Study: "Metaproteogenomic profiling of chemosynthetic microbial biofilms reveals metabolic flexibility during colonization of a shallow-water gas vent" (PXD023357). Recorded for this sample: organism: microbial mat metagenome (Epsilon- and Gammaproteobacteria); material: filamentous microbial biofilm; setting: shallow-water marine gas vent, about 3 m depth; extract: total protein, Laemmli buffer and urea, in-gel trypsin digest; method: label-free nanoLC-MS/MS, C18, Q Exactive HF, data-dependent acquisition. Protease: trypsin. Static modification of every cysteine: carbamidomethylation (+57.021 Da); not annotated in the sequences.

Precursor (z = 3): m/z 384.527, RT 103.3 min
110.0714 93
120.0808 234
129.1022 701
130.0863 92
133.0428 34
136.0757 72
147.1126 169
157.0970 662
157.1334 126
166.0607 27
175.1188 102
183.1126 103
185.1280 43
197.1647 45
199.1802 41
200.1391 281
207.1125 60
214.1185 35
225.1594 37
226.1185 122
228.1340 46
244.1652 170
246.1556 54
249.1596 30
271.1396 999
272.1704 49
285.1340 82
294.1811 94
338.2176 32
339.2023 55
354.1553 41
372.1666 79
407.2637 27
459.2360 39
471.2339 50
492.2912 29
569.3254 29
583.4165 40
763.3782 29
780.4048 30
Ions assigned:
ion	m/z
y1+ +K	147.1126
y2+ +F	294.1811
y3+ +L	407.2637
y6+ +VCN	780.4048
y7++ +H	459.2360
b3+ +SFH	372.1666
b4+ +V	471.2339
y1-H2O+	129.1022
y1-NH3+	130.0863
y6-NH3+	763.3782
b3-H2O+	354.1553
a2+	207.1125
immonium H	110.0714
immonium F	120.0808
immonium C(cam)	133.0428
ID: SFHVCNLFK (confidence 99%)
Mods: only the fixed ones
Monoisotopic mass: 1150.5593 Da
Cleavages seen: 6 of 8